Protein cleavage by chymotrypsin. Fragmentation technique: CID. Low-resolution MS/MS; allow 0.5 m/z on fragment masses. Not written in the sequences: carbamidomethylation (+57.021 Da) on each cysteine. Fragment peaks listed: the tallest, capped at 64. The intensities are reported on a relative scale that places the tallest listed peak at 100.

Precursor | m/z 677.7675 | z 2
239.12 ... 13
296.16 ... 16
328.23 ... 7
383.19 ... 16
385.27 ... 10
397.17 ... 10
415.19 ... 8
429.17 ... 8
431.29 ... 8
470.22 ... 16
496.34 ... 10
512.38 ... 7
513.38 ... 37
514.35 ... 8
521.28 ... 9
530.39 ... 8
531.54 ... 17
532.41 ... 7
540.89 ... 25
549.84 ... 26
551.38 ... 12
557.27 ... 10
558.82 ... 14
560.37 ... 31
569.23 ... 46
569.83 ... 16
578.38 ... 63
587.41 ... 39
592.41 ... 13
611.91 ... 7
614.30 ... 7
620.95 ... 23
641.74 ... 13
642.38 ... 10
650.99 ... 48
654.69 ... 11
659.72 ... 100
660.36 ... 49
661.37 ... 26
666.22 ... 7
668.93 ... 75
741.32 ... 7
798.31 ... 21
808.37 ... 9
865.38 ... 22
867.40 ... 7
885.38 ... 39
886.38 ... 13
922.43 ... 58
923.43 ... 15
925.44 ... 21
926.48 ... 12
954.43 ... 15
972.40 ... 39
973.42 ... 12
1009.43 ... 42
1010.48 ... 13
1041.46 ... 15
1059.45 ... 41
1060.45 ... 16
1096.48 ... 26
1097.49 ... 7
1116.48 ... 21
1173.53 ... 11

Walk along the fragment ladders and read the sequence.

The neutral mass calculated from the precursor m/z 677.7675 and charge 2+ is 1353.520 Da.

Series: y; read from: C-terminus; start: water plus a proton (19.018):
y2 239.12: +220.10 = maybe G + Y; order not shown
y3 296.16: +57.04 = G
y4 383.19: +87.03 = S
y5 470.22: +87.03 = S
y6 557.27: +87.05 = S
y7 614.30: +57.03 = G
y9 808.37: +194.07 = maybe G + H, or P + P; order not shown
y10 865.38: +57.01 = G
y11 922.43: +57.05 = G
y12 1009.43: +87.00 = S
y13 1096.48: +87.05 = S
Subtract the last y ion from the whole peptide (MH+): 258.05 = a mass that would fit E + E

Reading from the N-terminal end, the b series starts at a proton (1.007):
b? 741.32: +740.31 = a gap, left open
b? 798.31: +56.99 = G
b? 885.38: +87.07 = S
b? 972.40: +87.02 = S
b? 1059.45: +87.05 = S
b? 1116.48: +57.03 = G
b? 1173.53: +57.05 = G
From: last b ion; to: whole peptide (MH+ - H2O); difference: 162.99 = Y

These steps get as far as <258.05>SSGG<194.07>GSSSGGY, leaving the gaps open.

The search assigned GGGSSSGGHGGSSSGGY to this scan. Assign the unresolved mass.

258.05: GGGS, 258.096 by calculation
194.07: HG, 194.080 by calculation
Calculated mass 1353.518 Da; observed 1353.520 Da.

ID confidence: 0.99
Fragment ions: 239.12: y2, 296.16: y3, 328.23: b5-H2O, 383.19: y4, 415.19: b6-H2O, 470.22: y5, 530.39: b14++, 557.27: y6, 558.82: b15++, 587.41: b16++, 592.41: y14++, 611.91: y15-H2O++, 614.30: y7, 620.95: y15++, 666.22: b9-H2O, 668.93: parent-H2O++, 741.32: b10, 798.31: b11, 808.37: y9, 865.38: y10, 867.40: b12-H2O, 885.38: b12, 886.38: b12 isotope, 922.43: y11, 923.43: y11 isotope, 954.43: b13-H2O, 972.40: b13, 973.42: b13 isotope, 1009.43: y12, 1010.48: y12 isotope, 1041.46: b14-H2O, 1059.45: b14, 1060.45: b14 isotope, 1096.48: y13, 1097.49: y13 isotope, 1116.48: b15, 1173.53: b16